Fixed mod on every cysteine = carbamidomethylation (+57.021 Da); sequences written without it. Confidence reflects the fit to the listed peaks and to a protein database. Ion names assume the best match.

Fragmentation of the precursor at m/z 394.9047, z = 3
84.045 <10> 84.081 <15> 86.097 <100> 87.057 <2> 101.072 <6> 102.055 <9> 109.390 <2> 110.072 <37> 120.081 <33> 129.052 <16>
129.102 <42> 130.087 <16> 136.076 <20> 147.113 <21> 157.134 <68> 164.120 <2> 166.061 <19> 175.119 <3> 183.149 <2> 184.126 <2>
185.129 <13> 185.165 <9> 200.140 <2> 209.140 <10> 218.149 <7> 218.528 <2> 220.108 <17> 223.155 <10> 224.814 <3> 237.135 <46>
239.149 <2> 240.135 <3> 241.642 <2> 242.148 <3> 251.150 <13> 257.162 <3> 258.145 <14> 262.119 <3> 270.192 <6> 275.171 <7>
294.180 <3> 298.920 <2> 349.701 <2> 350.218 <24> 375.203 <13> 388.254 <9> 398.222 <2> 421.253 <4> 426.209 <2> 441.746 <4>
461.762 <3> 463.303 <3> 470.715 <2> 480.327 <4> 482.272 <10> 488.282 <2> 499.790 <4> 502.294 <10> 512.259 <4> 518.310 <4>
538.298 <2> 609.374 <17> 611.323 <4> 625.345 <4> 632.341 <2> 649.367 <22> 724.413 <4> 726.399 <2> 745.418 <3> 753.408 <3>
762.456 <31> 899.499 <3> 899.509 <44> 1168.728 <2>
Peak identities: 147.113 is y1, 275.171 is y2, 388.254 is y3, 502.294 is y4, 649.367 is y5, 762.456 is y6, 899.509 is y7, 499.790 is y8^2, 185.129 is b2, 421.253 is b4, 398.222 is b7^2, 129.102 is y1-H2O, 130.087 is y1-NH3, 257.162 is y2-H2O, 258.145 is y2-NH3, 632.341 is y5-NH3, 745.418 is y6-NH3, 441.746 is y7-NH3^2, 157.134 is a2, 209.140 is internal VH-CO, 223.155 is internal HI-CO, 237.135 is internal VH, 242.148 is internal LQ, 251.150 is internal HI, 262.119 is internal FN, 350.218 is internal LVH, 375.203 is internal IFN, 463.303 is internal LVHI, 488.282 is internal IFNL, 512.259 is internal HIFN, 84.045 is imm. Q-NH3, 84.081 is imm. K-NH3, 86.097 is imm. L/I, 87.057 is imm. N, 101.072 is imm. Q, 110.072 is imm. H, 120.081 is imm. F
Rank 1: ALVHIFNLQK
Confidence: very high
Cleavages seen: 8 of 9
Residues the ladder does not order: A1-L2

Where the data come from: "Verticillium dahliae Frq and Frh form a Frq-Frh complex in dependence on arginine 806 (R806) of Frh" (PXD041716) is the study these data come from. Material from Verticillium dahliae JR2 was analysed. Sample conditions: strain: JR2; material: mycelium; medium: simulated xylem medium; time: 2 days; extract: GFP pull-down eluate. The digest was prepared with trypsin. Instrument | Q Exactive HF. Where isotope peaks gave a fragment's charge, it was converted to its singly charged m/z.